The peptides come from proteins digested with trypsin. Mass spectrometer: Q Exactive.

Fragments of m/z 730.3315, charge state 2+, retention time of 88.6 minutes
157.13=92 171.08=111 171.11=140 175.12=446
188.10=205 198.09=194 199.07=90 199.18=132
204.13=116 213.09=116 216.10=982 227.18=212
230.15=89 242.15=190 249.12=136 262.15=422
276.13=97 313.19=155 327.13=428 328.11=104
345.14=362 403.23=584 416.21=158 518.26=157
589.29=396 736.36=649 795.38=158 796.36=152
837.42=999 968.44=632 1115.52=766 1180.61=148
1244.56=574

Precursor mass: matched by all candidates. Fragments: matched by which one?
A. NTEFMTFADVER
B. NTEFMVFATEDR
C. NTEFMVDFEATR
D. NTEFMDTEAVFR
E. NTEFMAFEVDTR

Answer: A (NTEFMTFADVER). Matched b and y ions stand at 11 for A, 7 for B, 7 for C, 7 for D and 7 for E.

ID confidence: confident, 99%
Fragment ions: 175.12 [y1]; 188.10 [a2]; 198.09 [b2-H2O]; 199.07 [b2-NH3]; 216.10 [b2]; 249.12 [int. TF]; 327.13 [b3-H2O]; 328.11 [b3-NH3]; 345.14 [b3]; 403.23 [y3]; 518.26 [y4]; 589.29 [y5]; 736.36 [y6]; 837.42 [y7]; 968.44 [y8]; 1115.52 [y9]; 1244.56 [y10]